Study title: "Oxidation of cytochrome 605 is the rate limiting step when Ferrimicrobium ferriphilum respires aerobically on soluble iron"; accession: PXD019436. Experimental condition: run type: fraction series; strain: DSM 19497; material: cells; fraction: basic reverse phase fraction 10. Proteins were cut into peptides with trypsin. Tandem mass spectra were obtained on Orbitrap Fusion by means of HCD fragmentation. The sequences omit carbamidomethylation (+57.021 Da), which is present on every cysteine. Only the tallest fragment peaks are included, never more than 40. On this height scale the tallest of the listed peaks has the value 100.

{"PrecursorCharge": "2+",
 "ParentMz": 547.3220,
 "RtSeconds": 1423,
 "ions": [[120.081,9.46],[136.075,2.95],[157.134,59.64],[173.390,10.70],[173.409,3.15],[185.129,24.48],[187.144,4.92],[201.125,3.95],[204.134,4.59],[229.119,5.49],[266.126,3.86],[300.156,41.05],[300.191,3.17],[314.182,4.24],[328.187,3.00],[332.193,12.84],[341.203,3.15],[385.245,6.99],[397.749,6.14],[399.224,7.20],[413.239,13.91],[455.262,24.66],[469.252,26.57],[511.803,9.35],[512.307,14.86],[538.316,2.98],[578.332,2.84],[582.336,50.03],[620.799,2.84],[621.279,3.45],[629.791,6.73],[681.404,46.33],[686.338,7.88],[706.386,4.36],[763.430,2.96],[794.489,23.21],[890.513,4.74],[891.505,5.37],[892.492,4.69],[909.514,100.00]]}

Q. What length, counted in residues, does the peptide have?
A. 10 amino acid residues.

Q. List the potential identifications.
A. AIDLVIHQGK, 99%

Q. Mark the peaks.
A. 909.514 y(8), 157.134 a(2), 582.336 y(5), 681.404 y(6), 300.156 b(3), 469.252 y(4), 455.262 y(8)^2, 185.129 b(2), 794.489 y(7), 512.307 b(5), 413.239 b(4), 332.193 y(3), 511.803 y(9)^2, 385.245 a(4), 397.749 y(7)^2, 229.119 internal-ID, 891.505 y(8)-H2O, 890.513 b(8), 892.492 y(8)-NH3, 204.134 y(2), 314.182 y(3)-H2O, 201.125 internal-ID-CO, 266.126 internal-HQ, 341.203 y(6)^2, 328.187 internal-DLV, 538.316 parent-H2O^2

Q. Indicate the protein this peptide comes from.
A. dTDP-glucose 4,6-dehydratase (rffG1, A0A0D8FY04), residues 226 to 235.

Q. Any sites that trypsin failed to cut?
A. No missed sites.